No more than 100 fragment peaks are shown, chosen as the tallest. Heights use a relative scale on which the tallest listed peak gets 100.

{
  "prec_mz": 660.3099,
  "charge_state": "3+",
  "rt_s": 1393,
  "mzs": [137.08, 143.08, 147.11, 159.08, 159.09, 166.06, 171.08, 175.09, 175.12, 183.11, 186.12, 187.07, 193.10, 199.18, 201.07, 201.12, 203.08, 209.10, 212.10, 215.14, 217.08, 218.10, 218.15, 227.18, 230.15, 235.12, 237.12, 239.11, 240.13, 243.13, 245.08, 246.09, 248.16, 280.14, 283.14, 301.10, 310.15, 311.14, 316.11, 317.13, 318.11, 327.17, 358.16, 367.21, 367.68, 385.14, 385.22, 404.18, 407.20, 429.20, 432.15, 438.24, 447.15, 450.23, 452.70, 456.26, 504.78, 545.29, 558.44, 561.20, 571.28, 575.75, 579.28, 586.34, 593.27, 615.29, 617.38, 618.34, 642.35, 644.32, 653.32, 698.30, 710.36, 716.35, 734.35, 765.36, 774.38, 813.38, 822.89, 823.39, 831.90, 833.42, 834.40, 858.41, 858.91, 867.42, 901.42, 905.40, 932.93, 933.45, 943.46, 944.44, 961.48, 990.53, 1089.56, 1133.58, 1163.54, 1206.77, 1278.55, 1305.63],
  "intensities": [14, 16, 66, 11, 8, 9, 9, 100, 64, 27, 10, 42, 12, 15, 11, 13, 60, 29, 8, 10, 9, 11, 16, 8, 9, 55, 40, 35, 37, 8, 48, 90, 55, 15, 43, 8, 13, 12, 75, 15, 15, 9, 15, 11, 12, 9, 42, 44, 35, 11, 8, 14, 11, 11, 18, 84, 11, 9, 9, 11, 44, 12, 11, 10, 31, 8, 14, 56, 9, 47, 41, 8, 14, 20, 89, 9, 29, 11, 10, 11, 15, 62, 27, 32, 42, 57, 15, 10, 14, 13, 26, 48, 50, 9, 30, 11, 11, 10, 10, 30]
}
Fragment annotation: 147.11 [y1+ +K], 248.16 [y2+ +T], 385.22 [y3+ +H], 456.26 [y4+ +A], 571.28 [y5+ +D], 734.35 [y6+ +Y], 367.68 [y6++], 833.42 [y7+ +V], 961.48 [y8+ +Q], 1089.56 [y9+ +K], 545.29 [y9++], 1305.63 [y11+ +SE], 653.32 [y11++], 774.38 [y13++ +EL], 831.90 [y14++ +D], 867.42 [y15++ +A], 932.93 [y16++ +M], 246.09 [b2+ +[+43.0058]-AM], 317.13 [b3+ +A], 432.15 [b4+ +D], 561.20 [b5+ +E], 230.15 [y2-H2O+], 367.21 [y3-H2O+], 438.24 [y4-H2O+], 716.35 [y6-H2O+], 943.46 [y8-H2O+], 944.44 [y8-NH3+], 644.32 [y11-H2O++], 822.89 [y14-H2O++], 823.39 [y14-NH3++], 858.41 [y15-H2O++], 858.91 [y15-NH3++], 218.10 [a2+], 159.08 [internal-AD-CO], 175.09 [internal-MA-CO], 183.11 [internal-LS-H2O], 187.07 [internal-AD], 201.12 [internal-LS], 203.08 [internal-MA], 209.10 [internal-AH], 215.14 [internal-EL-CO], 217.08 [internal-SE], 239.11 [internal-HT], 243.13 [internal-EL], 245.08 [internal-DE], 310.15 [internal-AHT], 316.11 [internal-ADE], 318.11 [internal-MAD], 358.16 [internal-DEL], 429.20 [internal-ADEL], 447.15 [internal-MADE]
Potential peptides: {"[+43.0058]-AMADELSEKQVYDAHTK": "99%"}
Mods: carbamylation on the N-terminus
Molecular formula: C83H131N23O31S
Calculated mass: 1977.9102 Da
Precursor mass error: -1.2 ppm
Share of listed intensity explained: 66%
Observed mass: 1977.908 Da

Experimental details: Species sampled: Homo sapiens. The sample: material: lung tissue; clinical group: adjacent non-tumor lung; method: label-free LC-MS/MS, Q Exactive, basic reversed-phase fractionation; fraction: bRPLC fraction 03. Proteolysis: trypsin. The data were collected using HCD fragmentation.